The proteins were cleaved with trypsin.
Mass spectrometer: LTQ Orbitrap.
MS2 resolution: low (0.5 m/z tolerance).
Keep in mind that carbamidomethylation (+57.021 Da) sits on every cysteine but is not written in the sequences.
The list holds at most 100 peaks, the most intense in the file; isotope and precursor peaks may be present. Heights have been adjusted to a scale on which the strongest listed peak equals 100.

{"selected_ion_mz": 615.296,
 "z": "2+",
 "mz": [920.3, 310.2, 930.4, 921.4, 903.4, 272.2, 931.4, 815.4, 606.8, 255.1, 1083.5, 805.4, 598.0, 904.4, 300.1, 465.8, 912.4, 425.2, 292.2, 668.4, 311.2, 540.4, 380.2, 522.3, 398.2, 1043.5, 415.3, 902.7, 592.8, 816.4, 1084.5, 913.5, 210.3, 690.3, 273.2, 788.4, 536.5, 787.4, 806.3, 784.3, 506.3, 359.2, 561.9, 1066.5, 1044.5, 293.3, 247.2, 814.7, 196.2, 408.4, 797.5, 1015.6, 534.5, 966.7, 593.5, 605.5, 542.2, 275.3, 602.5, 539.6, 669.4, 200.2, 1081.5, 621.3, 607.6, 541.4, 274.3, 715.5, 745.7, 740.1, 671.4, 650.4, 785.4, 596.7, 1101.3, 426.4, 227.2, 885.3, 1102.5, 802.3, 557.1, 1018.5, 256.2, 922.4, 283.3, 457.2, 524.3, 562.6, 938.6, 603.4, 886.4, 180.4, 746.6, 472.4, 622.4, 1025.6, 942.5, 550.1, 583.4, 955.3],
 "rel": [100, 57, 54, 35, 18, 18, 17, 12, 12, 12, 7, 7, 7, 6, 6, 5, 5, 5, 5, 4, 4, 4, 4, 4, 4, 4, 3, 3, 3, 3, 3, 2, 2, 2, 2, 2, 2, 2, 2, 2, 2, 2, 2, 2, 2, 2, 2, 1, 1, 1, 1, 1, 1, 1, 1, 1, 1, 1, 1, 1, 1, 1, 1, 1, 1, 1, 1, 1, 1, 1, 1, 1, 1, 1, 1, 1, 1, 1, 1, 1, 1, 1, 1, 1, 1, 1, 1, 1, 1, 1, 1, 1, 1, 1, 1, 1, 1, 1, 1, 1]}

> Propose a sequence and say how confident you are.
WIDFKDDYK
Confidence in the match: 0.99
Next best: n/a

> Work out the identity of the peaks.
y2 +YK at 310.2, y3 +D at 425.2, y4 +D at 540.4, y5 +K at 668.4, y6 +F at 815.4, y7 +D at 930.4, y7^2 at 465.8, y8 +I at 1043.5, b2 +WI at 300.1, b3 +D at 415.3, b5 +FK at 690.3, b6 +D at 805.4, b7 +D at 920.3, b8 +Y at 1083.5, y2-H2O at 292.2, y7-H2O at 912.4, b3-NH3 at 398.2, b6-NH3 at 788.4, b7-NH3 at 903.4, a2 at 272.2, y3 M+1 at 426.4, y4 M+1 at 541.4, y5 M+1 at 669.4, b6 M+1 at 806.3, y6 M+1 at 816.4, b7-NH3 M+1 at 904.4, b7 M+1 at 921.4, y7 M+1 at 931.4, y8 M+1 at 1044.5, b8 M+1 at 1084.5

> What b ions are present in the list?
b2, b3, b5, b6, b7 and b8.

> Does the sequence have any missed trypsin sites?
Yes, 1: after K5.

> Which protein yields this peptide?
isoleucine--tRNA ligase (OsJ_22145, B9FQ68), residues 142 to 150; number of other genes with the same peptide: 1.